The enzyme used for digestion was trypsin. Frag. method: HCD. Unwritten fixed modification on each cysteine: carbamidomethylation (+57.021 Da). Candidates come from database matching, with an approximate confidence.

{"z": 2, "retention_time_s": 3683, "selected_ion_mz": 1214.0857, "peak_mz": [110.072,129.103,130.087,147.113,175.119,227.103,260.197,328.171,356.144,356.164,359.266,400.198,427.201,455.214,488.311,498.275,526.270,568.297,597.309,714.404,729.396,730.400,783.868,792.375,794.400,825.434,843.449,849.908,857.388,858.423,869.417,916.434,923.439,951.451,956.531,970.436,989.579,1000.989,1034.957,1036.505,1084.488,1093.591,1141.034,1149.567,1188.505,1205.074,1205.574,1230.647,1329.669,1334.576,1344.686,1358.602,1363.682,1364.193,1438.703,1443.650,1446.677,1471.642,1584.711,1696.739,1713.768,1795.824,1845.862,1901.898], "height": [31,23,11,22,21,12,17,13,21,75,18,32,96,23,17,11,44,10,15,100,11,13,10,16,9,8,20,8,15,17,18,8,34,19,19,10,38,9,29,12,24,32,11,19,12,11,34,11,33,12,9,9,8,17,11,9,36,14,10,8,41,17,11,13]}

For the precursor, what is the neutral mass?
It comes to 2426.157 Da, via (m/z − 1.00728) × 2.

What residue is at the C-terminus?
That is lysine (K).

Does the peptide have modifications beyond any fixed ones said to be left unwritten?
Yep: cyclisation to pyroglutamate on the N-terminus.

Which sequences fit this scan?
(-17.03)-QMIAVADENQNHHLEPEEVLK
Match confidence: 99%
Not ruled out: none found

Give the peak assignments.
714.40 (y6) | 427.20 (b4) | 356.16 (b3) | 526.27 (b5) | 1713.77 (b15) | 1205.57 (precursor-NH3²⁺) | 1093.59 (y9) | 110.07 (immonium H) | 1034.96 (b18²⁺) | 1084.49 (b19²⁺) | 129.10 (y1-H2O) | 455.21 (int PEEV) | 147.11 (y1) | 356.14 (int EPE) | 843.45 (y7) | 956.53 (y8) | 1149.57 (y20-H2O²⁺) | 951.45 (y16²⁺) | 359.27 (y3) | 488.31 (y4) | 260.20 (y2) | 858.42 (y14²⁺) | 857.39 (b15²⁺) | 597.31 (b6) | 1471.64 (b13) | 328.17 (a3) | 1901.90 (y16) | 227.10 (int EP) | 1036.51 (y18²⁺) | 1334.58 (b12) | 1205.07 (precursor-H2O²⁺) | 130.09 (y1-NH3) | 1230.65 (y10) | 498.28 (a5) | 1141.03 (b20²⁺) | 970.44 (b17²⁺) | 783.87 (b14-H2O²⁺) | 568.30 (int PEEVL) | 1000.99 (y17²⁺) | 1443.65 (a13) | 1344.69 (y11) | 825.43 (y7-H2O) | 1696.74 (b15-NH3) | 849.91 (y14-NH3²⁺)